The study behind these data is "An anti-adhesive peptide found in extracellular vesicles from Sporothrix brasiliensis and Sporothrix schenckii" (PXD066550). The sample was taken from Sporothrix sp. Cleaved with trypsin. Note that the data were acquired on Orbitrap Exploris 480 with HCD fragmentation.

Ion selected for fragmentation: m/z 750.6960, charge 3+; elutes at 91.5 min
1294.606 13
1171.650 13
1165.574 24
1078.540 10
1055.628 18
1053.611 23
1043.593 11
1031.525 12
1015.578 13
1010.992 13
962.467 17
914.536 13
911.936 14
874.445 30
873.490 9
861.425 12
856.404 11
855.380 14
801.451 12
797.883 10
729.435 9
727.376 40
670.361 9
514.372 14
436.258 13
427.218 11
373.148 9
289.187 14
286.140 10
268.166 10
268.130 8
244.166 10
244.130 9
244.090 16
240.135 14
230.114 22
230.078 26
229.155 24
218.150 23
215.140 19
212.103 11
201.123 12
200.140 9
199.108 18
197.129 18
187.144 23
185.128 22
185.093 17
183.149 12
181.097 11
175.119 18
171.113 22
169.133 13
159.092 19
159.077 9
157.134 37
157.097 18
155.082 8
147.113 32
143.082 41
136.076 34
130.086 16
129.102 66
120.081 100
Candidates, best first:
  AASPTLDGDKESGFFGSFFAAK: confident
Monoisotopic mass: 2249.0641 Da | Precursor mass error: +0.9 ppm | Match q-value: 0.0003 | From protein: Vacuolar protein sorting-associated protein 1 (VPS1, A0ABP0CWF2) | Neutral mass: 2249.066 Da | Order not shown by the fragments: G8-K10, G13-F14, S17-F18
Peak annotations: 120.081 imm F; 129.102 y1-H2O; 143.082 b2; 727.376 y7; 147.113 y1; 874.445 y8; 1165.574 y11; 187.144 int. TL-CO; 218.150 y2; 171.113 int. PT-CO; 230.114 b3; 215.140 int. TL; 157.097 int. SP-CO; 197.129 int. TL-H2O; 199.108 int. PT; 185.093 int. SP; 962.467 y18++; 130.086 y1-NH3; 289.187 y3; 855.380 y16++; 911.936 y17++; 436.258 y4; 1294.606 y12; 1010.992 y19++; 201.123 y2-NH3; 181.097 int. PT-H2O; 427.218 int. PTLD; 212.103 b3-H2O; 797.883 y15++; 1078.540 y10; 286.140 int. SPT; 200.140 y2-H2O; 159.077 int. AS; 670.361 y6; 244.130 int. DK; 268.130 int. SPT-H2O